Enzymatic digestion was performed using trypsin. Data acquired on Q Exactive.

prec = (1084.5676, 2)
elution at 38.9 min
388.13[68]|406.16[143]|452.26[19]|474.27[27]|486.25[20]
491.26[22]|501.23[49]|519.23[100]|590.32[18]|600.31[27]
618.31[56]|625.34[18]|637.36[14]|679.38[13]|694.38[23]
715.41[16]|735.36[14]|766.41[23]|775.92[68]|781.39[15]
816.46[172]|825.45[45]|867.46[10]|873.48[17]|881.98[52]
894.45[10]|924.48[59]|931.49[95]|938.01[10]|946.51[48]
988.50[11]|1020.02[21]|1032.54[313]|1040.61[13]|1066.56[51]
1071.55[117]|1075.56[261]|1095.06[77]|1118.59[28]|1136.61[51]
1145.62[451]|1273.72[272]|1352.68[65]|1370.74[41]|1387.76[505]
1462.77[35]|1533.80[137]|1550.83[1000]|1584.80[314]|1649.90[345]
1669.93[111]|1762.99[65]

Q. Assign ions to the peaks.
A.
474.27: y4
715.41: y6
816.46: y7
931.49: y8
1032.54: y9
1145.62: y10
1273.72: y11
637.36: y11 2+
1387.76: y12
694.38: y12 2+
1550.83: y13
775.92: y13 2+
1649.90: y14
825.45: y14 2+
1762.99: y15
881.98: y15 2+
946.51: y16 2+
406.16: b3
618.31: b5
781.39: b6
1136.61: b9
1352.68: b11
1370.74: y12-NH3
1533.80: y13-NH3
873.48: y15-NH3 2+
938.01: y16-NH3 2+
501.23: b4-H2O
600.31: b5-H2O
1118.59: b9-H2O
988.50: b17-H2O 2+
1075.56: precursor-H2O 2+

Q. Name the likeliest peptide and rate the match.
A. EFELVYNKLTDTQLAEVR
Confidence in the match: almost certain

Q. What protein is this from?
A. ATP synthase subunit delta, chloroplastic (ATPD, Q9SSS9), residues 141 to 158.

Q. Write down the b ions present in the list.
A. b3, b5, b6, b9 and b11.